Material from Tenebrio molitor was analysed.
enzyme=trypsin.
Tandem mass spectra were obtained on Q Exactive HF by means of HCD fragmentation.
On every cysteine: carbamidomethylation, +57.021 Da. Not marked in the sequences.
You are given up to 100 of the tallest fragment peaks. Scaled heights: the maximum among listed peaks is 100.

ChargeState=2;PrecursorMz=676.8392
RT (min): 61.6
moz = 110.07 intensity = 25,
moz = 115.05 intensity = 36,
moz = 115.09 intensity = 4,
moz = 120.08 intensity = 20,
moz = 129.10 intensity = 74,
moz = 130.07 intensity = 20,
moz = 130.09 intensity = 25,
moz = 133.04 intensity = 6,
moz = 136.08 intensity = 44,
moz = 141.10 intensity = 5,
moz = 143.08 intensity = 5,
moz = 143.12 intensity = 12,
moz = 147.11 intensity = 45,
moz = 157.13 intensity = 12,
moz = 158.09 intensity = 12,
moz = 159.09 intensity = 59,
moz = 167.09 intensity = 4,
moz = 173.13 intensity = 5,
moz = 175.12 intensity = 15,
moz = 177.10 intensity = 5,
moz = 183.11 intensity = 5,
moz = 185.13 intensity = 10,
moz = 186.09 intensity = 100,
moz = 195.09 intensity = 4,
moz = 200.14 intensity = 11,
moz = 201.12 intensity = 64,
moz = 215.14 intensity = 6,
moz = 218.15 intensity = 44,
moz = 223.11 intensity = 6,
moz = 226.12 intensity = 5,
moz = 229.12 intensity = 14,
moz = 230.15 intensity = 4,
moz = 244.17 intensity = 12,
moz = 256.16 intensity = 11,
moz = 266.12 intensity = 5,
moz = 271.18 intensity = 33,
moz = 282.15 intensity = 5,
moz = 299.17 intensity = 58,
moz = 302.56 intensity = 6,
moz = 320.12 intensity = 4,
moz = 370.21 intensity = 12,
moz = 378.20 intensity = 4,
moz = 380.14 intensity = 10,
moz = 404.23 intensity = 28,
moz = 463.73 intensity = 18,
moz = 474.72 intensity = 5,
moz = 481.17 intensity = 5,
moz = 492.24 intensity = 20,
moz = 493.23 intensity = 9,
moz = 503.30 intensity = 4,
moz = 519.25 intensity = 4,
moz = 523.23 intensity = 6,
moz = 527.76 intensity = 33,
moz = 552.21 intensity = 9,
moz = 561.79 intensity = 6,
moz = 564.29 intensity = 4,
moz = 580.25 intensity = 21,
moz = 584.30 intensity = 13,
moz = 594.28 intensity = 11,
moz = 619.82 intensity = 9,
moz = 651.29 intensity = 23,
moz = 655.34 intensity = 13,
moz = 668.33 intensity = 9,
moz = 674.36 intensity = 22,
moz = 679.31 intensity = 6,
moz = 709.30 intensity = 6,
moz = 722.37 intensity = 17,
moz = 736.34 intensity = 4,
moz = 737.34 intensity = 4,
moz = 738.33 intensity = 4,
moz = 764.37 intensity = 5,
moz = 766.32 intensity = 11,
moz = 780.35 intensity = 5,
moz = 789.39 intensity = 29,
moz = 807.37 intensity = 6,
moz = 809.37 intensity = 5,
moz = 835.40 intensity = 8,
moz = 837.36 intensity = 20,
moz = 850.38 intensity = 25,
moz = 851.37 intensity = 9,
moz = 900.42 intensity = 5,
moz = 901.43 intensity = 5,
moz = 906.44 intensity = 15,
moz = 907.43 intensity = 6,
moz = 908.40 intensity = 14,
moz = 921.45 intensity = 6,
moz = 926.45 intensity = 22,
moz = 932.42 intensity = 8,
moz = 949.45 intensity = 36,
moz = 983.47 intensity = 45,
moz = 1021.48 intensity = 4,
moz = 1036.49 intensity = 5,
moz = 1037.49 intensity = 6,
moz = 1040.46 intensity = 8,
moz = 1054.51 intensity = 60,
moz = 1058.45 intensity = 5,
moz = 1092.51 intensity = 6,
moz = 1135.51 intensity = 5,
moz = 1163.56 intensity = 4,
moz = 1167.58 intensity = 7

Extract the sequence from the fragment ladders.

Precursor record: m/z 676.8392 | charge 2+ | neutral mass 1351.664 Da.

y series | from C-terminus | start H2O + H+ (19.018):
y1 147.11: +128.09 = K
y2 218.15: +71.04 = A
y3 404.23: +186.08 = W
y4 503.30: +99.07 = V
y6 674.36: +171.06 = a gap, perhaps G + N
y7 789.39: +115.03 = D
y8 926.45: +137.06 = H
y9 983.47: +57.02 = G
y10 1054.51: +71.04 = A
What is left from the last y ion to MH+: 298.16 = a stretch that the mass alone does not identify

Reading the b ions from the N-terminus, with a proton (1.007) as the start:
b? 115.05: +114.04 = a mass that would fit N, or G + G
b? 186.09: +71.04 = A
b? 299.17: +113.08 = L/I
b? 370.21: +71.04 = A
b? 564.29: +194.08 = a gap, perhaps G + H
b? 679.31: +115.02 = D
b? 736.34: +57.03 = G
b? 850.38: +114.04 = N
b? 949.45: +99.07 = V
Beyond the last b ion, up to the whole peptide (MH+, less water): 385.21 = a stretch that the mass alone does not identify

Combined: {114.04}ALAGHDGNVWAK. These steps give only the mass of each gap. L stands for leucine or isoleucine, which have the same mass.

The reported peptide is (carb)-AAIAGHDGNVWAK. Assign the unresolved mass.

114.04 Da is (carb)-A, whose residues add up to 114.043.
The whole peptide comes to 1351.663 Da, against 1351.664 measured.

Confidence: 90%
Peak annotations: {"110.07": "imm(H)", "115.05": "b(1)", "129.10": "y(1)-H2O", "130.09": "y(1)-NH3", "147.11": "y(1)", "157.13": "int(AI-CO)", "158.09": "a(2)", "159.09": "imm(W)", "167.09": "int(GH-CO)", "185.13": "int(AI)", "186.09": "b(2)", "195.09": "int(GH)", "200.14": "y(2)-H2O", "201.12": "y(2)-NH3", "218.15": "y(2)", "256.16": "int(AIA)", "266.12": "int(AGH)", "271.18": "a(3)", "299.17": "b(3)", "370.21": "b(4)", "404.23": "y(3)", "463.73": "y(8)^2", "492.24": "y(9)^2", "503.30": "y(4)", "519.25": "y(10)-NH3^2", "527.76": "y(10)^2", "564.29": "b(6)", "584.30": "y(11)^2", "619.82": "y(12)^2", "668.33": "precursor-NH3^2", "674.36": "y(6)", "679.31": "b(7)", "736.34": "b(8)", "789.39": "y(7)", "850.38": "b(9)", "921.45": "a(10)", "926.45": "y(8)", "932.42": "b(10)-NH3", "949.45": "b(10)", "983.47": "y(9)", "1036.49": "y(10)-H2O", "1037.49": "y(10)-NH3", "1054.51": "y(10)"}